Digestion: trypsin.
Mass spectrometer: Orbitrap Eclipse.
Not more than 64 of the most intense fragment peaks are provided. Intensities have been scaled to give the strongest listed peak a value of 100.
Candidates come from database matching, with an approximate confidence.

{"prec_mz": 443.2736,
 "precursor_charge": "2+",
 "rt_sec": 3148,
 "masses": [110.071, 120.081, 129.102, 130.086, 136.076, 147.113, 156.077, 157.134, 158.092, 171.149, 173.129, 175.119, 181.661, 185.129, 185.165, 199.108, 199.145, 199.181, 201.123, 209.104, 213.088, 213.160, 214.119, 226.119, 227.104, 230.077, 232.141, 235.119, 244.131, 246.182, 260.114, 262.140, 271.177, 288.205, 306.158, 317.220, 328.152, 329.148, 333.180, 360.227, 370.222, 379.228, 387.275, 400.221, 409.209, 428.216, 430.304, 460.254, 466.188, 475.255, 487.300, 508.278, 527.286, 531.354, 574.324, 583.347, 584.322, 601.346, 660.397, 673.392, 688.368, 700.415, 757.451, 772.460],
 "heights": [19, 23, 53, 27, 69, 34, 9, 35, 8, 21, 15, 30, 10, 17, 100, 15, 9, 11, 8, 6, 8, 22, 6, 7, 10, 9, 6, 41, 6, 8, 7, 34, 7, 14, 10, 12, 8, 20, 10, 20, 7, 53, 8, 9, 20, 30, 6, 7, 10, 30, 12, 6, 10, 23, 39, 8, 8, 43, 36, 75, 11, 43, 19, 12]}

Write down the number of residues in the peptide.
Its length is 8 residues.

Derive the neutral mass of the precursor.
The value is 884.533 Da, the product of (m/z − 1.00728) and 2.

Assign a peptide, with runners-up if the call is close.
#1 LVVVDNVK [confident]

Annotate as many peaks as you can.
ion	m/z
y1	147.113
y2	246.182
y3	360.227
y4	475.255
y5	574.324
y6	673.392
y7	772.460
b2	213.160
y1-H2O	129.102
y1-NH3	130.086
a2	185.165
internal VDN	329.148
internal VVDN	428.216
Likely co-fragmented peptide: GAPETLGLK, charge 2, m/z 443.26; its peaks: b3 226.119, y3 317.220, y4 430.304, y5 531.354, y6 660.397, y7 757.451